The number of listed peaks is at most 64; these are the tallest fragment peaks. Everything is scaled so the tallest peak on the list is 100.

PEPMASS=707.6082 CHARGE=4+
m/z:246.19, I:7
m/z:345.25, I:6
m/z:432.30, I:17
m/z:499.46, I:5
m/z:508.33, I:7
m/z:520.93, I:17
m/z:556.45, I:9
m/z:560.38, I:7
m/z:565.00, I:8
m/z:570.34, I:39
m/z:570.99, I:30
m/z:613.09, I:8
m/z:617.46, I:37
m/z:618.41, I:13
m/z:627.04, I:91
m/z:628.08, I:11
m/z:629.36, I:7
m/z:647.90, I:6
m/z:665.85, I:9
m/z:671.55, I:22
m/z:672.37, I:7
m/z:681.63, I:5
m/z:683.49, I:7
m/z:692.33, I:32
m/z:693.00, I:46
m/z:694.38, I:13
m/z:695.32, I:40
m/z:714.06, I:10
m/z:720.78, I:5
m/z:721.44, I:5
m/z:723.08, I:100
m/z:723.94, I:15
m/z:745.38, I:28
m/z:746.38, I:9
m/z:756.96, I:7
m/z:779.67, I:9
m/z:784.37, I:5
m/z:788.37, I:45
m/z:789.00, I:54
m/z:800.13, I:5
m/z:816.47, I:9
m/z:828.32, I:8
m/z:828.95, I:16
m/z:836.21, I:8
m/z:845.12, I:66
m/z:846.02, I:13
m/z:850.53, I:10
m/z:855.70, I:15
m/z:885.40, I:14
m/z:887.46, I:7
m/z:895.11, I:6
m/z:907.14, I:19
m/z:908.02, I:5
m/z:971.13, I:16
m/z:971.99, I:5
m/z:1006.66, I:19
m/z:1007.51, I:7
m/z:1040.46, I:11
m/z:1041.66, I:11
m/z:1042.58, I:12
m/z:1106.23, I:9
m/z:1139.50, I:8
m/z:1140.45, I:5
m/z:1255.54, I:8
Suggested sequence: AGVKPEDVDEVLMGC(+57.02)VLQAAQGQSVAR (high, 99%)
Modifications: carbamidomethylation on C15
Molecular formula: C118H199N35O41S2
Monoisotopic mass: 2826.4004 Da
Backbone bonds with an ion: 15 of 26
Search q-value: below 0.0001
Taxon: Eubacterium limosum
Measured neutral mass: 2826.404 Da
Ion assignments:
m/z:246.19, I:7, label:y2
m/z:345.25, I:6, label:y3
m/z:432.30, I:17, label:y4
m/z:499.46, I:5, label:?
m/z:508.33, I:7, label:y10^2
m/z:520.93, I:17, label:b10^2
m/z:556.45, I:9, label:?
m/z:560.38, I:7, label:y5
m/z:565.00, I:8, label:y11^2
m/z:570.34, I:39, label:b11^2
m/z:570.99, I:30, label:?
m/z:613.09, I:8, label:?
m/z:617.46, I:37, label:y6
m/z:618.41, I:13, label:y6 isotope
m/z:627.04, I:91, label:b12^2
m/z:628.08, I:11, label:?
m/z:629.36, I:7, label:?
m/z:647.90, I:6, label:?
m/z:665.85, I:9, label:?
m/z:671.55, I:22, label:?
m/z:672.37, I:7, label:?
m/z:681.63, I:5, label:?
m/z:683.49, I:7, label:b13-H2O^2
m/z:692.33, I:32, label:b13^2
m/z:693.00, I:46, label:?
m/z:694.38, I:13, label:y13^2
m/z:695.32, I:40, label:?
m/z:714.06, I:10, label:y14-H2O^2
m/z:720.78, I:5, label:b14^2
m/z:721.44, I:5, label:?
m/z:723.08, I:100, label:y14^2
m/z:723.94, I:15, label:?
m/z:745.38, I:28, label:y7
m/z:746.38, I:9, label:y7 isotope
m/z:756.96, I:7, label:?
m/z:779.67, I:9, label:?
m/z:784.37, I:5, label:?
m/z:788.37, I:45, label:y15^2
m/z:789.00, I:54, label:?
m/z:800.13, I:5, label:?
m/z:816.47, I:9, label:y8
m/z:828.32, I:8, label:?
m/z:828.95, I:16, label:?
m/z:836.21, I:8, label:?
m/z:845.12, I:66, label:y16^2
m/z:846.02, I:13, label:?
m/z:850.53, I:10, label:b16^2
m/z:855.70, I:15, label:?
m/z:885.40, I:14, label:?
m/z:887.46, I:7, label:y9
m/z:895.11, I:6, label:?
m/z:907.14, I:19, label:b17^2
m/z:908.02, I:5, label:?
m/z:971.13, I:16, label:b18^2
m/z:971.99, I:5, label:?
m/z:1006.66, I:19, label:b19^2
m/z:1007.51, I:7, label:?
m/z:1040.46, I:11, label:b10
m/z:1041.66, I:11, label:?
m/z:1042.58, I:12, label:?
m/z:1106.23, I:9, label:b21^2
m/z:1139.50, I:8, label:b11
m/z:1140.45, I:5, label:b11 isotope
m/z:1255.54, I:8, label:?

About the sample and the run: Sample species: Eubacterium limosum. Conditions of this sample: strain: ATCC 8486; genome: CP019962.1; material: cells; treatment: gamma-butyrobetaine as growth substrate; dose: 50 mM; medium: defined anaerobic low salt medium. Digest: trypsin. Data were collected on Orbitrap Fusion. Expect fragment mass errors of up to 0.5 m/z.